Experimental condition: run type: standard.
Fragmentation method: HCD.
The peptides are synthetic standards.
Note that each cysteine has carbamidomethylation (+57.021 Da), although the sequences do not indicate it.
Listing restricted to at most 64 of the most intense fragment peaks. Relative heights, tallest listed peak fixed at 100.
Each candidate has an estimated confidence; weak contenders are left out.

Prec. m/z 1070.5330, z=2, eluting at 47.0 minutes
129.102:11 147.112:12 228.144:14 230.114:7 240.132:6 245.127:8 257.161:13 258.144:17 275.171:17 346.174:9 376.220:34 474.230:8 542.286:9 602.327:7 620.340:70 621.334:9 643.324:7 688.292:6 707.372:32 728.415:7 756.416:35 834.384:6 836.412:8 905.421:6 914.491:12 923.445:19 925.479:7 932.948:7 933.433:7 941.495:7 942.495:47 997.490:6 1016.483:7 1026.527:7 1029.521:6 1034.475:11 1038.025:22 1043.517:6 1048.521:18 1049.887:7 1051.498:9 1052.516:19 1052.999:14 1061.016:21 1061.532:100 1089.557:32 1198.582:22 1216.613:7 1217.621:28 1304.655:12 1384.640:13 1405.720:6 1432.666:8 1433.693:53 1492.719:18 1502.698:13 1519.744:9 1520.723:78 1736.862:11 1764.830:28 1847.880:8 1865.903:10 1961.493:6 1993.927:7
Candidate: RAWQTLWFQSESPFTQK
Probability correct: 0.99
Not ruled out: none
PTMs: none
Molecular formula: C100H142N26O27
Mass error: -1.1 ppm
Bonds covered: 13 of 16
Precursor neutral mass: 2139.051 Da
Order not shown by the fragments: R1-A2, W3-Q4, P13-F14
Interpreted peaks: 147.112: y1 +K, 275.171: y2 +Q, 376.220: y3 +T, 620.340: y5 +PF, 707.372: y6 +S, 836.412: y7 +E, 923.445: y8 +S, 1051.498: y9 +Q, 1198.582: y10 +F, 1384.640: y11 +W, 228.144: b2 +RA, 542.286: b4 +WQ, 643.324: b5 +T, 756.416: b6 +L, 942.495: b7 +W, 1089.557: b8 +F, 1217.621: b9 +Q, 1304.655: b10 +S, 1433.693: b11 +E, 1520.723: b12 +S, 1764.830: b14 +PF, 1865.903: b15 +T, 1993.927: b16 +Q, 997.490: b16²⁺, 129.102: y1-H2O, 257.161: y2-H2O, 258.144: y2-NH3, 602.327: y5-H2O, 905.421: y8-H2O, 1034.475: y9-NH3, 925.479: b7-NH3, 1502.698: b12-H2O, 1847.880: b15-H2O, 728.415: a6, 1736.862: a14, 1061.532: precursor-H2O²⁺, 230.114: int QT, 245.127: int PF, 346.174: int PFT, 474.230: int PFTQ